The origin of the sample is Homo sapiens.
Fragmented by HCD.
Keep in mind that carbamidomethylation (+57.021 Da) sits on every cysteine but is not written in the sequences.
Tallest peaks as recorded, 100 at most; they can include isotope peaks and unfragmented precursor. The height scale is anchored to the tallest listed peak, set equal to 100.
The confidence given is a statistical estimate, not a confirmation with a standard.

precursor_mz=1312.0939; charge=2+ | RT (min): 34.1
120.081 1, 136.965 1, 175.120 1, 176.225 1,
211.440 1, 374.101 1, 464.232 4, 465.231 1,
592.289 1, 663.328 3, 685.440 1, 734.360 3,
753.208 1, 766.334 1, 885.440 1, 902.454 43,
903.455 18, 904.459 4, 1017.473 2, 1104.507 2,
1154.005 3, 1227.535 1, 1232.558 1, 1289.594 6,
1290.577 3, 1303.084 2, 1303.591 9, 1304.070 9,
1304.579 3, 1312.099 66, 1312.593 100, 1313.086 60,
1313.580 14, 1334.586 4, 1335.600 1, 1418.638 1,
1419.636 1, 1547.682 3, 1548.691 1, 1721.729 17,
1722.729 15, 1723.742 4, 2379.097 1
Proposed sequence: LGFGGGSEENKEEGGASDPAAAQGMTR (90%)
Monoisotopic mass: 2622.1616 Da; Order not shown by the fragments: L1-K11, G15-A16, P19-A20, G24-T26
Peaks accounted for: 175.12 [y1+], 464.23 [y4+], 592.29 [y5+], 663.33 [y6+], 734.36 [y7+], 902.45 [y9+], 1017.47 [y10+], 1104.51 [y11+], 1232.56 [y13+], 1289.59 [y14+], 1418.64 [y15+], 1547.68 [y16+], 1334.59 [b13+], 1721.73 [b18+], 885.44 [y9-NH3+], 1303.08 [precursor-H2O++], 1303.59 [precursor-NH3++], 1312.10 [precursor++], 120.08 [imm. F], 465.23 [y4+ iso1], 903.46 [y9+ iso1], 904.46 [y9+ iso2], 1312.59 [precursor++ iso1], 1313.09 [precursor++ iso2], 1313.58 [precursor++ iso3], 1335.60 [b13+ iso1], 1419.64 [y15+ iso1], 1548.69 [y16+ iso1], 1722.73 [b18+ iso1], 1723.74 [b18+ iso2]